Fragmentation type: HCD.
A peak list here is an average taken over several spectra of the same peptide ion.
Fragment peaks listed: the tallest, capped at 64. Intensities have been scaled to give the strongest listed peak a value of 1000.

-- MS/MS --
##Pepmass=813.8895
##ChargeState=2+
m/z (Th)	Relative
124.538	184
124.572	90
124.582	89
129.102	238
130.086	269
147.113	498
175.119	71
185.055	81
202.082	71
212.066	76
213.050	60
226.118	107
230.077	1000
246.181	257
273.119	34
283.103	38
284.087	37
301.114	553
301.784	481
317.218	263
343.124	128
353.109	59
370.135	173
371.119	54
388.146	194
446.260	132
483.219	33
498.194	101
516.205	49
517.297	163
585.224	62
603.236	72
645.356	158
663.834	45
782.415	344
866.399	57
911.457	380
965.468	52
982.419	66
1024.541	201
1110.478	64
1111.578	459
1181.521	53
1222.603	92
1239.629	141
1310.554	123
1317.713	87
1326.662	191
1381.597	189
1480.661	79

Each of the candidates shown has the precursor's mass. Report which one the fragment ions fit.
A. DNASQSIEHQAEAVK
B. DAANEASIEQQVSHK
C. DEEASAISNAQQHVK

A, which is DNASQSIEHQAEAVK.

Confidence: 99%
Ions assigned:
129.102,y1-H2O+
130.086,y1-NH3+
147.113,y1+
202.082,a2+
212.066,b2-H2O+
213.050,b2-NH3+
230.077,b2+
246.181,y2+
273.119,a3+
283.103,b3-H2O+
284.087,b3-NH3+
301.114,b3+
317.218,y3+
370.135,b4-H2O+
371.119,b4-NH3+
388.146,b4+
446.260,y4+
498.194,b5-H2O+
516.205,b5+
517.297,y5+
585.224,b6-H2O+
603.236,b6+
645.356,y6+
663.834,y12++
782.415,y7+
911.457,y8+
982.419,b9+
1024.541,y9+
1110.478,b10+
1111.578,y10+
1181.521,b11+
1222.603,y11-NH3+
1239.629,y11+
1310.554,b12+
1326.662,y12+
1381.597,b13+
1480.661,b14+